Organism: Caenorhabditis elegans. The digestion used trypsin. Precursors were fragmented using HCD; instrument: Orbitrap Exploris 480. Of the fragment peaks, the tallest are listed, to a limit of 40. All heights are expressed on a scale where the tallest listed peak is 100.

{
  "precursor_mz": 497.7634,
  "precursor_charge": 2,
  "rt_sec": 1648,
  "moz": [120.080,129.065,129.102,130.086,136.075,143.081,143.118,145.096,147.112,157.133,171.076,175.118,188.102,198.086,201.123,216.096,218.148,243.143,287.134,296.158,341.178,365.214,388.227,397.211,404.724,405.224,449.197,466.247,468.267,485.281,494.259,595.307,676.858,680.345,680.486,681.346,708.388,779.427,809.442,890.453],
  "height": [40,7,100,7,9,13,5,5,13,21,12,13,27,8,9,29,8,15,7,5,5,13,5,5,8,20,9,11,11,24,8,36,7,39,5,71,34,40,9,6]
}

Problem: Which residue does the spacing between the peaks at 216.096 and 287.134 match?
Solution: A residue mass of 71.037, that of alanine (A), matches the observed gap of 71.038.

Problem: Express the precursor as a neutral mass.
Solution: Evaluating 2 × (m/z − 1.00728) gives 993.512 Da.

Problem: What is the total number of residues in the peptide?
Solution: 9 amino acid residues.

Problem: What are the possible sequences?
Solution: NTAITEFAK
Probability correct: 99%

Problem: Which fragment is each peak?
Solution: [(147.11, "y1"), (218.15, "y2"), (365.21, "y3"), (494.26, "y4"), (595.31, "y5"), (708.39, "y6"), (779.43, "y7"), (216.10, "b2"), (287.13, "b3"), (129.10, "y1-H2O"), (130.09, "y1-NH3"), (201.12, "y2-NH3"), (198.09, "b2-H2O"), (188.10, "a2"), (120.08, "imm(F)")]